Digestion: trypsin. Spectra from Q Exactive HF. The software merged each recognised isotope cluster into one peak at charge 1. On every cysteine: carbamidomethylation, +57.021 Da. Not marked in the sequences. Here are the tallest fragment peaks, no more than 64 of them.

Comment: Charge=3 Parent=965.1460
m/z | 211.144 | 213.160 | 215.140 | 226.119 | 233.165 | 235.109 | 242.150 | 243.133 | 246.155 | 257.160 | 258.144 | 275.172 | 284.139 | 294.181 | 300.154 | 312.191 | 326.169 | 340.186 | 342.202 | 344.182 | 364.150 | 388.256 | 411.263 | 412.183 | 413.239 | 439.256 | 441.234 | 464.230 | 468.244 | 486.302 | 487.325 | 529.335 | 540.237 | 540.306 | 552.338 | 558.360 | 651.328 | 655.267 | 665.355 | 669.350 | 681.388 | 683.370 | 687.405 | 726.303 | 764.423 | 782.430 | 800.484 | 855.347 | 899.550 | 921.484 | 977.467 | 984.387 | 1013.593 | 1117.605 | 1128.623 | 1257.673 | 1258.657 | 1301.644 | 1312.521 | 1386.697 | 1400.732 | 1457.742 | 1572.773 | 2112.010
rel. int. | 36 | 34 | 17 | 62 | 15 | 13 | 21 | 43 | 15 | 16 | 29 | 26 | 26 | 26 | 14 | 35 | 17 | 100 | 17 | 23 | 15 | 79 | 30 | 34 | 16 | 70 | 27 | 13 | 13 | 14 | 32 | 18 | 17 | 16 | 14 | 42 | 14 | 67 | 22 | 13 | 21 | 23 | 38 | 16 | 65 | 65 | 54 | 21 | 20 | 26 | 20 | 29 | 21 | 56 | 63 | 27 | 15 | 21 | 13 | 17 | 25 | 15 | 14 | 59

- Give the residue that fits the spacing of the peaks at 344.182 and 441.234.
  Observed difference: 97.052. Matching residue: proline (P). Residue mass: 97.053.

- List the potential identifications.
  LETPIEVPQGEQDAEEN[Deamidated]NVLEAVLQK
Probability: 0.90
Could also be: LETPIEVPQGEQDAEENN[Deamidated]VLEAVLQK, 0.05
These differ only in where the modification sits.

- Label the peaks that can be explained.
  {"211.144": "int(PI)", "213.160": "int(VL)", "215.140": "a2", "226.119": "int(PQ)", "242.150": "int(LQ)", "243.133": "b2", "257.160": "y2-H2O", "258.144": "y2-NH3", "275.172": "y2", "294.181": "int(TPI-H2O)", "300.154": "int(EAV)", "312.191": "int(TPI)", "326.169": "b3-H2O", "340.186": "int(PIE)", "342.202": "int(IEV)", "344.182": "b3", "388.256": "y3", "412.183": "int(PQGE)", "413.239": "a4", "439.256": "int(PIEV)", "441.234": "b4", "487.325": "y4", "540.237": "int(PQGEQ)", "558.360": "y5", "655.267": "int(PQGEQD)", "665.355": "b6-H2O", "683.370": "b6", "687.405": "y6", "764.423": "b7-H2O", "782.430": "b7", "800.484": "y7", "899.550": "y8", "1013.593": "y9", "1128.623": "y10", "1257.673": "y11", "1386.697": "y12", "1457.742": "y13", "1572.773": "y14", "2112.010": "y19"}

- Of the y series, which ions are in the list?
  y2, y3, y4, y5, y6, y7, y8, y9, y10, y11, y12, y13, y14 and y19.

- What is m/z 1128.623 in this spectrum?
  At m/z 1128.623 the ion is y10, which denotes the last 10 residues (NNVLEAVLQK), charge 1+.

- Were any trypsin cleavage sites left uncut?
  No missed sites.